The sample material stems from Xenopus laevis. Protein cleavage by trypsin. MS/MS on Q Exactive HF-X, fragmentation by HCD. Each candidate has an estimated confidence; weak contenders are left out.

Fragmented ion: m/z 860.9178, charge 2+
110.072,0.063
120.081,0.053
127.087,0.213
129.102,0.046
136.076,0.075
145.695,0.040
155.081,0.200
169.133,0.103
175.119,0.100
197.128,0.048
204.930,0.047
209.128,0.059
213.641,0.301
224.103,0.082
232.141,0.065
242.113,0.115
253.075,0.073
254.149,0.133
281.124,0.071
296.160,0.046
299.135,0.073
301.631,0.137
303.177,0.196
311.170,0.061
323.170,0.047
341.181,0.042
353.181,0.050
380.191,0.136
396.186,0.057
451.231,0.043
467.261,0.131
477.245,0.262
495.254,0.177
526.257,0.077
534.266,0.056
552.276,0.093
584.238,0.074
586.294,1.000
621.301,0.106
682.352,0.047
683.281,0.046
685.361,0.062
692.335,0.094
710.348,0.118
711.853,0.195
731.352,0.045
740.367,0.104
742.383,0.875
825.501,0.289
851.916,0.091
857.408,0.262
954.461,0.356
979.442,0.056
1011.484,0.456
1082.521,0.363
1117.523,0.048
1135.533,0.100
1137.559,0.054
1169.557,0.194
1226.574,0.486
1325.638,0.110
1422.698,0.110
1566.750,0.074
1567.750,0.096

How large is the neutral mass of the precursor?
1719.821 Da, i.e. (m/z − 1.00728) × 2.

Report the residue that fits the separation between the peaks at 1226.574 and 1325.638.
gap=99.064; residue=valine (V); residue mass=99.068

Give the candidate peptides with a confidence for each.
GPSGPVGSAGPN[Deamidated]GVPGEAGR
Confidence in the match: 99%

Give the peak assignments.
{"a2": 127.087, "b2": 155.081, "int PV-CO": 169.133, "y1": 175.119, "int PV": 197.128, "b3-H2O": 224.103, "y2": 232.141, "b3": 242.113, "int GPV": 254.149, "b4-H2O": 281.124, "b4": 299.135, "y3": 303.177, "int GPVG": 311.170, "int SGPV": 341.181, "b5": 396.186, "a6": 467.261, "b6-H2O": 477.245, "b6": 495.254, "b7-H2O": 534.266, "b7": 552.276, "y6": 586.294, "b8-H2O": 621.301, "a9": 682.352, "y7": 685.361, "b9-H2O": 692.335, "b9": 710.348, "y16^2+": 711.853, "y17-H2O^2+": 731.352, "y17^2+": 740.367, "y8": 742.383, "parent-H2O^2+": 851.916, "y9": 857.408, "y10": 954.461, "b12": 979.442, "y11": 1011.484, "y12": 1082.521, "b14-H2O": 1117.523, "b14": 1135.533, "y13": 1169.557, "y14": 1226.574, "y15": 1325.638, "y16": 1422.698, "y18": 1566.750, "y18 M+1": 1567.750}

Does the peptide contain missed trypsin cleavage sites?
Count: 0.